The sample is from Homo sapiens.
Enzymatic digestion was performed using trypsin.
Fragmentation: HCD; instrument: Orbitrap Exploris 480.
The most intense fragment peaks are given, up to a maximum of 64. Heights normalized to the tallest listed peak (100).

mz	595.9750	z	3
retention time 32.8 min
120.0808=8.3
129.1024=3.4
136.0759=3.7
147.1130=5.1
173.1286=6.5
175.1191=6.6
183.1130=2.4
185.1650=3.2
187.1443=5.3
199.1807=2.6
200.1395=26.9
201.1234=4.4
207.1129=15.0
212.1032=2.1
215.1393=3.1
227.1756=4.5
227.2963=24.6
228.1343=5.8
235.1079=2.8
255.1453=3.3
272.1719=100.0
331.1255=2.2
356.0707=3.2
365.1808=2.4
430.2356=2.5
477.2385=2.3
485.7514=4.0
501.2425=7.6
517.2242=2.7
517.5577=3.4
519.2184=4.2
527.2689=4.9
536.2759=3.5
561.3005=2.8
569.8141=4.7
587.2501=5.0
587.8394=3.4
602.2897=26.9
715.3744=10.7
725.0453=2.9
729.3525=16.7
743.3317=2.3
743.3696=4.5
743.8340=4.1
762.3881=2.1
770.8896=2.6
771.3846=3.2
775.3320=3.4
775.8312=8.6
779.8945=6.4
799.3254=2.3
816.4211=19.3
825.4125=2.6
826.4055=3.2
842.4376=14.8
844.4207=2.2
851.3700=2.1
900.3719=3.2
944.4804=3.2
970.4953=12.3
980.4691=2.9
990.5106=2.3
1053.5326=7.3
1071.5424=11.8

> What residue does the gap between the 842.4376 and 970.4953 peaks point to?
The gap amounts to 128.0577; the matching residue is glutamine (Q) at residue mass 128.0586.

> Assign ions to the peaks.
175.1191 = y1, 272.1719 = y2, 501.2425 = y4, 602.2897 = y5, 715.3744 = y6, 816.4211 = y7, 944.4804 = y8, 779.8945 = y13(2+), 228.1343 = b2, 729.3525 = b6, 365.1808 = b6(2+), 842.4376 = b7, 970.4953 = b8, 485.7514 = b8(2+), 1071.5424 = b9, 536.2759 = b9(2+), 255.1453 = y2-NH3, 770.8896 = y13-H2O(2+), 771.3846 = y13-NH3(2+), 825.4125 = b7-NH3, 477.2385 = b8-NH3(2+), 1053.5326 = b9-H2O, 527.2689 = b9-H2O(2+), 200.1395 = a2, 187.1443 = TI-CO internal, 215.1393 = TI internal, 331.1255 = TND internal

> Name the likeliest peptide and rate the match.
NIDRTELQTITNDPR, probability 99%

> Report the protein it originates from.
Collagen alpha-3(VI) chain (COL6A3, P12111), residues 1577 to 1591.

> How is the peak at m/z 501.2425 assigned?
The ion observed at m/z 501.2425 is y4. It represents the last 4 residues (NDPR), charge 1+.

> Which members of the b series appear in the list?
b2, b6, b7, b8 and b9.